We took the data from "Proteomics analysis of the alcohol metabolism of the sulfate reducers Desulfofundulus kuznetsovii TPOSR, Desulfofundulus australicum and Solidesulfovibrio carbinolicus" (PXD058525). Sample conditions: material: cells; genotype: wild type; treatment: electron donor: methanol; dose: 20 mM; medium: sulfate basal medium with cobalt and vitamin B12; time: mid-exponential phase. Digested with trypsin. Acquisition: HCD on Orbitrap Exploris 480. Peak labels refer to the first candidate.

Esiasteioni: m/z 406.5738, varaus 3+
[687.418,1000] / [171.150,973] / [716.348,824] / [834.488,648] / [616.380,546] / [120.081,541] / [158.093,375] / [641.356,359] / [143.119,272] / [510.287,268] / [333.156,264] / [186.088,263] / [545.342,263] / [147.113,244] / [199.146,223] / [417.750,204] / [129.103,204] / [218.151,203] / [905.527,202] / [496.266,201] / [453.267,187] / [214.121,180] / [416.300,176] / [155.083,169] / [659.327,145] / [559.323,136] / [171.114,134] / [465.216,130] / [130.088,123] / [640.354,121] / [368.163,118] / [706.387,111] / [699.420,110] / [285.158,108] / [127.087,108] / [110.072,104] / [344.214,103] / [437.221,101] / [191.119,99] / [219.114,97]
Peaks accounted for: 120.081 [F immonium], 129.103 [y1-H2O], 130.088 [y1-NH3], 147.113 [y1], 158.093 [internal NA-CO], 171.150 [a2], 186.088 [internal NA], 191.119 [internal AF-CO], 199.146 [b2], 214.121 [internal VN], 219.114 [internal AF], 285.158 [internal VNA], 333.156 [internal NAF], 344.214 [y6 2+], 416.300 [y3], 417.750 [y7 2+], 453.267 [y8 2+], 510.287 [y9 2+], 545.342 [y4], 616.380 [y5], 687.418 [y6], 834.488 [y7], 905.527 [y8]
Matches: {"VVNAFAAELRK": "high, 99%"}
Modifications: none; Precursor error: +5.5 ppm; Intensity explained: 69%; Bond coverage: 8 of 10; Measured neutral mass: 1216.700 Da